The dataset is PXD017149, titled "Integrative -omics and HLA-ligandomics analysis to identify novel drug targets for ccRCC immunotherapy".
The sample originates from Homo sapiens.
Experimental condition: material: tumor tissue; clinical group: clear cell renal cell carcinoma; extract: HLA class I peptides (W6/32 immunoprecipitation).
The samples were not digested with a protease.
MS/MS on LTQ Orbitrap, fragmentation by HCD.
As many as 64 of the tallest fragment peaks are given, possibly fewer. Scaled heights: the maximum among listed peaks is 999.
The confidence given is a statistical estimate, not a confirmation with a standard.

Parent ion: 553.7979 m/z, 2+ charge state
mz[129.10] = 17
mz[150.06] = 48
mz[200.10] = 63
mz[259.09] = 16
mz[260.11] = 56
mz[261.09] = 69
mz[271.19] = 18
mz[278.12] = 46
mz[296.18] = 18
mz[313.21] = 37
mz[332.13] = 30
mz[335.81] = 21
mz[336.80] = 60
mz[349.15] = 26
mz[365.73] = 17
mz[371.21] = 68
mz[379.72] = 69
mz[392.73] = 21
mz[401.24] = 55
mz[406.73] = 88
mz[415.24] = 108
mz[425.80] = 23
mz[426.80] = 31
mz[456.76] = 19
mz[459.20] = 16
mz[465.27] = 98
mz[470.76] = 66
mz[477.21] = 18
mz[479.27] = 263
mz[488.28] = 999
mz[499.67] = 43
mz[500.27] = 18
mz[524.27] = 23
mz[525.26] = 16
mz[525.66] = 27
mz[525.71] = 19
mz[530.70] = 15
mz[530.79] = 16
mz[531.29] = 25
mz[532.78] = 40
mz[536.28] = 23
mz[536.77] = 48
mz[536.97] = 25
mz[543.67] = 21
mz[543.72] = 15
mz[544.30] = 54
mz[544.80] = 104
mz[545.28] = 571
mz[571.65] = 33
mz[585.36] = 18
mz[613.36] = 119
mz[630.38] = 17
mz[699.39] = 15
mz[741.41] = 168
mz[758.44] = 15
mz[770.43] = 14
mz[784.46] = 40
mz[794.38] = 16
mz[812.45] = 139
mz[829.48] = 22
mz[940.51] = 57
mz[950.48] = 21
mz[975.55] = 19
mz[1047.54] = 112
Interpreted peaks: 150.06 y1, 200.10 int. QA, 260.11 y2-H2O, 261.09 y2-NH3, 278.12 y2, 296.18 b2-NH3, 313.21 b2, 332.13 y3-NH3, 349.15 y3, 371.21 b6-NH3++, 379.72 b6++, 406.73 b7-NH3++, 415.24 b7++, 459.20 y4-H2O, 470.76 b8-NH3++, 477.21 y4, 479.27 b8++, 500.27 b4-NH3, 544.80 p-H2O++, 545.28 p-NH3++, 613.36 b5-NH3, 630.38 b5, 741.41 b6-NH3, 758.44 b6, 794.38 y7, 812.45 b7-NH3, 829.48 b7, 940.51 b8-NH3, 950.48 y8
Top candidate: RRFGIQAQM
Match probability: 99%
Modified residues: none
Calculated monoisotopic mass: 1105.5815 Da
Share of listed intensity explained: 53%
Taxon: Homo sapiens
Order not shown by the fragments: F3-I5